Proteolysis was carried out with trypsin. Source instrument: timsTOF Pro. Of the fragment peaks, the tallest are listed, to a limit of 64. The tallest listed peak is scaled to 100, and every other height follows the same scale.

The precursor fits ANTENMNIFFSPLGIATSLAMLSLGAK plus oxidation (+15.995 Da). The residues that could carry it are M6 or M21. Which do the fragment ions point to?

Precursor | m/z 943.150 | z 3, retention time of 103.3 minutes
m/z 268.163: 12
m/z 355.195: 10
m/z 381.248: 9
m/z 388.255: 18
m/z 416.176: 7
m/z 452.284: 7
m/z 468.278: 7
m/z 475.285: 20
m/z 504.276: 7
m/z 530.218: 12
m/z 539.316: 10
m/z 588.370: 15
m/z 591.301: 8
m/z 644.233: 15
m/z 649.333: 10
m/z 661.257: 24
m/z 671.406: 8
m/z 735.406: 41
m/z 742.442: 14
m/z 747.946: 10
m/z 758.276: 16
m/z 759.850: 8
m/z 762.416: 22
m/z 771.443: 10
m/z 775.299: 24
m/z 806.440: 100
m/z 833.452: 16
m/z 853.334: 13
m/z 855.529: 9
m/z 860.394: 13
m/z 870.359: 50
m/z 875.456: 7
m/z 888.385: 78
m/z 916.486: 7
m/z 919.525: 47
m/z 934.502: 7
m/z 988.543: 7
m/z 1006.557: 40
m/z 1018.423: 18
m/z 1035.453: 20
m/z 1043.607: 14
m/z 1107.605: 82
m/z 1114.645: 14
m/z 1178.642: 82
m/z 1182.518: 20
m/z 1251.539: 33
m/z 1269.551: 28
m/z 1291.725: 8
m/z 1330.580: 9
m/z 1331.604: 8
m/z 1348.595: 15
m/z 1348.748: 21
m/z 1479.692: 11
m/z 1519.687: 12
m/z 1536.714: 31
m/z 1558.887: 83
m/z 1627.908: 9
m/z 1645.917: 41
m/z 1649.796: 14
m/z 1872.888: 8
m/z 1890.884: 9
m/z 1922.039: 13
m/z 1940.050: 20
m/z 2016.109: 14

The modification sits at M21, so the peptide is ANTENMNIFFSPLGIATSLAM[+15.9949]LSLGAK. A fit to y8 at 806.440, y12 at 1178.642 and y16 at 1558.887 is obtained with M21 and not with M6.

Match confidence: confident
Assignments: 268.163 is int. PLG | 355.195 is int. SPLG | 381.248 is int. PLGI | 388.255 is y4 | 416.176 is b4 | 452.284 is int. PLGIA | 475.285 is y5 | 530.218 is b5 | 588.370 is y6 | 644.233 is b6-NH3 | 661.257 is b6 | 671.406 is y7-CH4SO | 735.406 is y7 | 742.442 is y8-CH4SO | 758.276 is b7-NH3 | 775.299 is b7 | 806.440 is y8 | 855.529 is y9-CH4SO | 860.394 is a8 | 888.385 is b8 | 919.525 is y9 | 988.543 is y10-H2O | 1006.557 is y10 | 1018.423 is b9-NH3 | 1035.453 is b9 | 1043.607 is y11-CH4SO | 1107.605 is y11 | 1114.645 is y12-CH4SO | 1178.642 is y12 | 1182.518 is b10 | 1251.539 is b11-H2O | 1269.551 is b11 | 1291.725 is y13 | 1348.595 is b12-H2O | 1348.748 is y14 | 1479.692 is b13 | 1519.687 is b14-NH3 | 1536.714 is b14 | 1558.887 is y16 | 1627.908 is y17-H2O | 1645.917 is y17 | 1649.796 is b15 | 1890.884 is b18-H2O | 1922.039 is y19-H2O | 1940.050 is y19